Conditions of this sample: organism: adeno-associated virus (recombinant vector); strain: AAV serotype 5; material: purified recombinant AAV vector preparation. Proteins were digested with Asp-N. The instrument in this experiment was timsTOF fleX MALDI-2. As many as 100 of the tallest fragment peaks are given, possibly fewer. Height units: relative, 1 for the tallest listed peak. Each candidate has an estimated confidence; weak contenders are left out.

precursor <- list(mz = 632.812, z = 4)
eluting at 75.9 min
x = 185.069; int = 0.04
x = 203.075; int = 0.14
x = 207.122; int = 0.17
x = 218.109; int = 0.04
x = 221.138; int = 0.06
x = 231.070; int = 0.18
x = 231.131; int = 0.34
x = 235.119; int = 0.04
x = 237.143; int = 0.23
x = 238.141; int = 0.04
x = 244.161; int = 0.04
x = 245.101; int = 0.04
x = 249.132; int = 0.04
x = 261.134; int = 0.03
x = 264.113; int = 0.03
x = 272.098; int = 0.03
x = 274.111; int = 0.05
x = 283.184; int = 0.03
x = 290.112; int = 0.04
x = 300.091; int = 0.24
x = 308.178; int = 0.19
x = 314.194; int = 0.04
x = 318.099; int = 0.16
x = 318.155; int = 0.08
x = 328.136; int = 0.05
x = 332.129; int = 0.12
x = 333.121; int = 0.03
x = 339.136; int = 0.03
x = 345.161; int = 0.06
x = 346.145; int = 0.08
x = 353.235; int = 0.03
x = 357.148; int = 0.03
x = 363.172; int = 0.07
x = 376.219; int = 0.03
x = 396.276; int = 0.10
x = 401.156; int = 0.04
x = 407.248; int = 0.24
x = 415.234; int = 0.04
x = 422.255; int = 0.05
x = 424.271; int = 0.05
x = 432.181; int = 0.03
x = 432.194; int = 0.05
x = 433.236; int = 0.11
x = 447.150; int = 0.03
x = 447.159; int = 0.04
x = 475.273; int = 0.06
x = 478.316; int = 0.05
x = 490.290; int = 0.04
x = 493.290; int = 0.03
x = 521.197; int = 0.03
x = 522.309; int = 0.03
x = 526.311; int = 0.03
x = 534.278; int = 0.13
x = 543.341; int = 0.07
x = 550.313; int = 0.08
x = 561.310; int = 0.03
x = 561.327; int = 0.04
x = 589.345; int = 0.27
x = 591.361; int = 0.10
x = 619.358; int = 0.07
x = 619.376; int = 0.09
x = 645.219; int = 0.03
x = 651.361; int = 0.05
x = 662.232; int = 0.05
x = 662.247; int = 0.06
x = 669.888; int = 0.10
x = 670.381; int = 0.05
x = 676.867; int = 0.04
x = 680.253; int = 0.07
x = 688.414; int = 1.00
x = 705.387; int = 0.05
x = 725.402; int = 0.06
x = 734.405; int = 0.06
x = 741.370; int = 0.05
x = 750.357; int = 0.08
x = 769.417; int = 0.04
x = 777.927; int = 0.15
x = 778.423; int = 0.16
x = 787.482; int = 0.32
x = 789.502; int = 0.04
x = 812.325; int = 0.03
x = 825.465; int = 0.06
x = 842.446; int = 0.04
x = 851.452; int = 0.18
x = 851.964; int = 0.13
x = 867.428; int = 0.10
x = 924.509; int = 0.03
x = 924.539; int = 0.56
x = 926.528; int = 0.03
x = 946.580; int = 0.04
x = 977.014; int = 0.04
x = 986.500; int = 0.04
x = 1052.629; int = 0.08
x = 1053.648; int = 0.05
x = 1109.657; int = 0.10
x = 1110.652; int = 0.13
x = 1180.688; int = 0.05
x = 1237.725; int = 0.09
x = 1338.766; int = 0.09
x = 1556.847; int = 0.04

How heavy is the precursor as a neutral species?
The m/z less the proton mass (1.00728), all multiplied by 4, is 2527.219 Da.

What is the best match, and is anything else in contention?
* DDSFNTFFSETGAGKHVPRAVFV (99%)

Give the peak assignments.
b3 318.099 | b4-H2O 447.150 | int. HVPR 490.290 | y5 591.361 | y12²⁺ 619.358 | b6-H2O 662.247 | y13²⁺ 669.888 | b6 680.253 | y6 688.414 | y14-H2O²⁺ 725.402 | y14²⁺ 734.405 | y15-NH3²⁺ 769.417 | y15²⁺ 777.927 | y15²⁺ iso1 778.423 | y7 787.482 | y16-H2O²⁺ 842.446 | y16²⁺ 851.452 | y8 924.539 | y9 1052.629 | y10 1109.657 | y10 iso1 1110.652 | y11 1180.688 | y12 1237.725 | y13 1338.766

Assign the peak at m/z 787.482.
mz=787.482; ion=y7; description=the last 7 residues (VPRAVFV), charge 1+